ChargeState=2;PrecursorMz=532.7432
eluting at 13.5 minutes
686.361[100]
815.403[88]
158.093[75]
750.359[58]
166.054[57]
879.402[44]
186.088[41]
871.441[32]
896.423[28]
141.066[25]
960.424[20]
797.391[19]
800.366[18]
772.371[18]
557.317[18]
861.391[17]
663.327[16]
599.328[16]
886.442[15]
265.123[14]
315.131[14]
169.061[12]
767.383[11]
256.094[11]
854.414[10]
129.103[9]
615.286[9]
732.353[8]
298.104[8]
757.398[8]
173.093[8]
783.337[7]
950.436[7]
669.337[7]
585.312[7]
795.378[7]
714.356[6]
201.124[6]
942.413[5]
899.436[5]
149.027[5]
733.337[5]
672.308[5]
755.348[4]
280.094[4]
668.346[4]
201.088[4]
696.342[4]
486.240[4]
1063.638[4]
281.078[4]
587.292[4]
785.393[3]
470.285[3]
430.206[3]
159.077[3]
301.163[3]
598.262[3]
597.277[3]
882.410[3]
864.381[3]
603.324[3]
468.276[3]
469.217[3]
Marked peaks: 686.361 y7-CH4SO; 815.403 y8-CH4SO; 158.093 a2; 750.359 y7; 166.054 y1; 879.402 y8; 186.088 b2; 871.441 a9; 800.366 b8; 772.371 a8; 861.391 y8-H2O; 663.327 y6; 599.328 y6-CH4SO; 886.442 y9-CH4SO; 265.123 y2; 315.131 b3; 169.061 b2-NH3; 615.286 b6; 732.353 y7-H2O; 298.104 b3-NH3; 173.093 internal AE-CO; 783.337 b8-NH3; 950.436 y9; 201.124 y2-CH4SO; 899.436 b9; 733.337 y7-NH3; 672.308 b7; 201.088 internal AE; 587.292 a6; 430.206 internal ESGR; 301.163 internal SGR; 598.262 b6-NH3; 597.277 b6-H2O; 882.410 b9-NH3
Best candidate: NAESGRGQVM(ox)
Posterior probability: 99%
Chemical formula: C40H69N15O17S
Precursor error: +0.2 ppm
Organism: Homo sapiens
Order not fixed by the main ion series: G5-R6

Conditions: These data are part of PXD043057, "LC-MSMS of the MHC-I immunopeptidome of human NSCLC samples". Taxon: Homo sapiens. Experimental condition: material: lung tumor tissue; clinical group: non-small cell lung carcinoma; extract: MHC class I immunoprecipitation (W6/32), eluted peptides. Note that the peptides were measured with no protease digestion. Instrument = orbitrap.